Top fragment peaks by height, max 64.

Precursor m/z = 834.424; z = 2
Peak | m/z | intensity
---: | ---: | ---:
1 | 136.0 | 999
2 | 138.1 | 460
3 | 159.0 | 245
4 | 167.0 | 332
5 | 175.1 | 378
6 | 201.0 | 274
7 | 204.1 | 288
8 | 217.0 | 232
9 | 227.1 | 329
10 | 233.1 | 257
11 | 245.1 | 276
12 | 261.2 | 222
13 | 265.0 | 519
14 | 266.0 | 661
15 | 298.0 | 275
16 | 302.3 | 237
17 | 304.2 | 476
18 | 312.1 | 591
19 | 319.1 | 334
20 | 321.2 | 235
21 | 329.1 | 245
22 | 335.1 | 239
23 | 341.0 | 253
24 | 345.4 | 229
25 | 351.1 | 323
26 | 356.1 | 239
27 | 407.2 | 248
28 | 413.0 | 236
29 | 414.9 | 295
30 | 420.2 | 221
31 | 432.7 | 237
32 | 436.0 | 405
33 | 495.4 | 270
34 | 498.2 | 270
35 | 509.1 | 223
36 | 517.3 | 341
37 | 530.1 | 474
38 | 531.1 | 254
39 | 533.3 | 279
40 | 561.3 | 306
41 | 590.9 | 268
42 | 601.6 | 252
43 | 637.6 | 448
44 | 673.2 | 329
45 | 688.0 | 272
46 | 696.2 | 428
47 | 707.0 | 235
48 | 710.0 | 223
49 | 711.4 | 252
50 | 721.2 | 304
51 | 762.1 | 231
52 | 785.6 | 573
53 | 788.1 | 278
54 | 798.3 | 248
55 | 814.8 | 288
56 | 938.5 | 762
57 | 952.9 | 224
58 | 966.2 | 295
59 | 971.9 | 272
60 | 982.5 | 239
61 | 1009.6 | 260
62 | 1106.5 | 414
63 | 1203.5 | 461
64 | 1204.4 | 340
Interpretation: LALPS[Phospho]PALEYTLGSR
Certainty: very high
Modifications: phosphorylation on S5
Formula: C72H119N18O25P
Calculated monoisotopic mass: 1666.8331 Da
Protein: Interferon regulatory factor 2-binding protein 1 (Irf2bp1, Q8R3Y8)
Protein positions: 121-135
Protein's organism: Mus musculus
Measured neutral mass: 1666.833 Da
Residues the ladder does not order: L1-S5, L8-E9, T11-L12, G13-S14
Peak identities: imm Y (136.0); y8 (938.5); parent-H3PO4++ (785.6); y6 (696.2); y10 (1106.5); y1 (175.1); y3 (319.1); b2-H2O (167.0); b6-H3PO4 (561.3); y5 (533.3); y2-NH3 (245.1); y9 (1009.6)

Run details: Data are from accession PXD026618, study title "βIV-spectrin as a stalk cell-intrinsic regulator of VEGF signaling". Organism: Mus musculus. Sample details: material: endothelial cells; extract: phosphopeptide enrichment, Fe-NTA. Measurements were performed with Orbitrap Fusion Lumos as the instrument. Expect fragment mass errors of up to 0.5 m/z.